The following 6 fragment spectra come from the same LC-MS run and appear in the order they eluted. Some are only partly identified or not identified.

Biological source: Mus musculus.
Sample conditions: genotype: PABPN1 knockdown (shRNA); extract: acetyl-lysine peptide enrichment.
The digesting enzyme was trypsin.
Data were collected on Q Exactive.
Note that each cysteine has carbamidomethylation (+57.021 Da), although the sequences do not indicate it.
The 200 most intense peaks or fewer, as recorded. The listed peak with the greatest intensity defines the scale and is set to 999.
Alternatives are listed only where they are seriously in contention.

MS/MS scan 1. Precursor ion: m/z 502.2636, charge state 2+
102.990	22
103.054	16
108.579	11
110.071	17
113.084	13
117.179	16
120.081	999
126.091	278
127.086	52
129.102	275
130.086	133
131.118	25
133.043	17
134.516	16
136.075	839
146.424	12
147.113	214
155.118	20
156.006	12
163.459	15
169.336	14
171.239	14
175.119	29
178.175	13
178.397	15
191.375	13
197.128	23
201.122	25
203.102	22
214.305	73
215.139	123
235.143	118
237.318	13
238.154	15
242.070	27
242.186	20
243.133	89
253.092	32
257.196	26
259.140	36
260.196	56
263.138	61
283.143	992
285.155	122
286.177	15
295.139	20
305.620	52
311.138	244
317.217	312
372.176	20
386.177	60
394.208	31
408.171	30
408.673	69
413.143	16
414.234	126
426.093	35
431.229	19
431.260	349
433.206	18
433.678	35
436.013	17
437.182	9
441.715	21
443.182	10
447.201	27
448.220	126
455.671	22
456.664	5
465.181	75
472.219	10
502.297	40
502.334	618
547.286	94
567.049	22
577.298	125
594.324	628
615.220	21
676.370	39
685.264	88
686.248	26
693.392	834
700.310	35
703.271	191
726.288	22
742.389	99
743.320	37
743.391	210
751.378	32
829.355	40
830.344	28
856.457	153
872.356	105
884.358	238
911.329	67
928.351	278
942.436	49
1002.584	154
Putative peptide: FYVYNK[Acetyl]K (confidence 99%)
Assigned peaks: [(147.113, "y1"), (317.217, "y2"), (431.260, "y3"), (594.324, "y4"), (693.392, "y5"), (856.457, "y6"), (311.138, "b2"), (129.102, "y1-H2O"), (130.086, "y1-NH3"), (414.234, "y3-NH3"), (577.298, "y4-NH3"), (676.370, "y5-NH3"), (283.143, "a2"), (235.143, "internal YV-CO"), (263.138, "internal YV"), (285.155, "internal NK[Acetyl]"), (448.220, "internal YNK[Acetyl]"), (547.286, "internal VYNK[Acetyl]"), (120.081, "imm(F)"), (126.091, "imm(K(ac)-NH3)"), (136.075, "imm(Y)")]

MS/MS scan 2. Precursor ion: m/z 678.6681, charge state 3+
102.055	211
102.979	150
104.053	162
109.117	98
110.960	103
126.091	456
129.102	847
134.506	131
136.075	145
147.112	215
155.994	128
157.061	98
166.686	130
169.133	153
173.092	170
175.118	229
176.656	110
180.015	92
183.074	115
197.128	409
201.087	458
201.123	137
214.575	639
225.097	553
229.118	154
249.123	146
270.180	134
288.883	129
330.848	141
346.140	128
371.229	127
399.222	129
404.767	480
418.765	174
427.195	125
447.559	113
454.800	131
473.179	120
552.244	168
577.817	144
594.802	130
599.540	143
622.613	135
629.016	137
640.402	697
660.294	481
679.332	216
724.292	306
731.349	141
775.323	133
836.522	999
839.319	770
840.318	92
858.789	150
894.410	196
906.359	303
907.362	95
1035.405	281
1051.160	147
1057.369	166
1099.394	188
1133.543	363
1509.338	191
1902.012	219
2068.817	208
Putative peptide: IKVEK[Acetyl]PVVEMDGDEM[Oxidation]TR (confidence 85%)
Assigned peaks: [(175.118, "y1"), (552.244, "y4"), (724.292, "y6"), (839.319, "y7"), (1099.394, "y9"), (640.402, "b5"), (836.522, "b7"), (418.765, "b7 2+"), (660.294, "y6-CH4SO"), (775.323, "y7-CH4SO"), (906.359, "y8-CH4SO"), (1035.405, "y9-CH4SO"), (399.222, "internal VEK[Acetyl]"), (102.055, "imm(E)"), (104.053, "imm(M)"), (126.091, "imm(K(ac)-NH3)"), (840.318, "y7 isotope"), (907.362, "y8-CH4SO isotope")]

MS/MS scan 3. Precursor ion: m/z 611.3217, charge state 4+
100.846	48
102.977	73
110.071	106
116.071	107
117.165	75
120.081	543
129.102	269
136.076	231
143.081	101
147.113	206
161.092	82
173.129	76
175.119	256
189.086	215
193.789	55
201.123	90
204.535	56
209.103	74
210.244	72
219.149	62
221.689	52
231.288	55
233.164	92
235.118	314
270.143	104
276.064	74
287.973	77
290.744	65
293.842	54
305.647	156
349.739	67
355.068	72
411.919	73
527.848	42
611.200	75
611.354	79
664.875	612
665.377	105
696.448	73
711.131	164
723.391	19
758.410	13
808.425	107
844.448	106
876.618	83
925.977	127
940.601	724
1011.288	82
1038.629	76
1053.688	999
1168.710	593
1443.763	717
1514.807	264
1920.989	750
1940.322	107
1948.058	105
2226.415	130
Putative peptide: STVPHAYATADCDLGAVLK[Acetyl]VRR (confidence 90%)
Assigned peaks: [(175.119, "y1"), (940.601, "y8"), (1053.688, "y9"), (1168.710, "y10"), (664.875, "y11 2+"), (1443.763, "y12"), (1514.807, "y13"), (808.425, "y14 2+"), (1920.989, "y17"), (189.086, "b2"), (696.448, "y5-NH3"), (270.143, "b3-H2O"), (161.092, "a2"), (173.129, "internal TV-CO"), (201.123, "internal TV"), (209.103, "internal HA"), (235.118, "internal PH"), (276.064, "internal DC"), (110.071, "imm(H)"), (136.076, "imm(Y)"), (665.377, "y11 2+ isotope")]

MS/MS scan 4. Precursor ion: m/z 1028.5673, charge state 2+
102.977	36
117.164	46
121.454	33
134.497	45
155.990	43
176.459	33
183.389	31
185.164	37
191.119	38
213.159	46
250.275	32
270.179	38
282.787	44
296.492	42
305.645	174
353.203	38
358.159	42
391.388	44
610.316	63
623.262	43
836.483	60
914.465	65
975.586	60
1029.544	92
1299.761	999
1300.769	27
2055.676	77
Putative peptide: VLEDNSVPQVKDIIFAVK[Acetyl] (confidence 35%); or VLEDNSVPQVK[Acetyl]DIIFAVK (confidence 25%)
Too few site-determining ions to place the modification firmly.
Assigned peaks for the first candidate: [(975.586, "y8"), (1299.761, "y11"), (213.159, "b2"), (270.179, "y2-H2O"), (185.164, "a2"), (358.159, "internal LED"), (1300.769, "y11 isotope")]

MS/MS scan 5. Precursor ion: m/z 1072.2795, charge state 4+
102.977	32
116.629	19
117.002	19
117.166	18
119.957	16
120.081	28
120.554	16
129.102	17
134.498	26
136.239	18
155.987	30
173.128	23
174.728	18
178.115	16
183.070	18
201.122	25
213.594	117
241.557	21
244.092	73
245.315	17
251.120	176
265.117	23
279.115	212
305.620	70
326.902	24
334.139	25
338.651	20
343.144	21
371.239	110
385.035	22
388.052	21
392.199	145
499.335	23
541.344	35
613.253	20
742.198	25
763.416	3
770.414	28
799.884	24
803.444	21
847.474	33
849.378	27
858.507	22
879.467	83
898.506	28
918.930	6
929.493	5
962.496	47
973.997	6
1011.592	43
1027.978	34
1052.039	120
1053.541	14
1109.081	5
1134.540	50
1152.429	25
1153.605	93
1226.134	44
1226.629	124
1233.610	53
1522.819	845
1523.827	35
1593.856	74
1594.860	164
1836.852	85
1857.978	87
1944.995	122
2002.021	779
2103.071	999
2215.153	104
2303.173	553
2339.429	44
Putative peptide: MFIIDKVDGDVCSLNEFSITGSTYAPEGEVLKNDK[Acetyl]PVR (confidence 95%)
Assigned peaks: [(371.239, "y3"), (541.344, "y4"), (770.414, "y6"), (898.506, "y7"), (1011.592, "y8"), (1522.819, "y13"), (1593.856, "y14"), (1857.978, "y16"), (929.493, "y16 2+"), (1944.995, "y17"), (2002.021, "y18"), (2103.071, "y19"), (1052.039, "y19 2+"), (2303.173, "y21"), (279.115, "b2"), (392.199, "b3"), (847.474, "b7"), (962.496, "b8"), (1134.540, "b10"), (1233.610, "b11"), (1836.852, "b16"), (918.930, "b16 2+"), (251.120, "a2"), (173.128, "internal SL-CO"), (201.122, "internal SL"), (244.092, "internal NE"), (265.117, "internal TY"), (120.081, "imm(F)"), (1523.827, "y13 isotope")]

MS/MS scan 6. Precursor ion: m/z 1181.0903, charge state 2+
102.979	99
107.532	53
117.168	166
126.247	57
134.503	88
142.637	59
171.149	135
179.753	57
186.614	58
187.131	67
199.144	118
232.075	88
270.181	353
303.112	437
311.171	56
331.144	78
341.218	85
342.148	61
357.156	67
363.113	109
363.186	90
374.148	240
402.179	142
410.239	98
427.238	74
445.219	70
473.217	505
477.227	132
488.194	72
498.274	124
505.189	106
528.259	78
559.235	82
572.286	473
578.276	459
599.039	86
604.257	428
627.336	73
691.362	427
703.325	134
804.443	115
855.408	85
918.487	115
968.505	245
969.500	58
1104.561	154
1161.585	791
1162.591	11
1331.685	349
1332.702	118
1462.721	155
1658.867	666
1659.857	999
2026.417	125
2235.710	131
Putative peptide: VVAACAMPVMK[Acetyl]GWNILTNSEK (confidence 99%)
Assigned peaks: [(363.186, "y3"), (477.227, "y4"), (578.276, "y5"), (691.362, "y6"), (804.443, "y7"), (918.487, "y8"), (1104.561, "y9"), (1161.585, "y10"), (1331.685, "y11"), (1462.721, "y12"), (1658.867, "y14"), (199.144, "b2"), (270.181, "b3"), (341.218, "b4"), (572.286, "b6"), (703.325, "b7"), (171.149, "a2"), (232.075, "internal AC"), (303.112, "internal AAC"), (363.113, "internal CAM"), (374.148, "internal AACA"), (402.179, "internal VAAC"), (498.274, "internal PVMK[Acetyl]"), (528.259, "internal K[Acetyl]GWN"), (1162.591, "y10 isotope"), (1659.857, "y14 isotope")]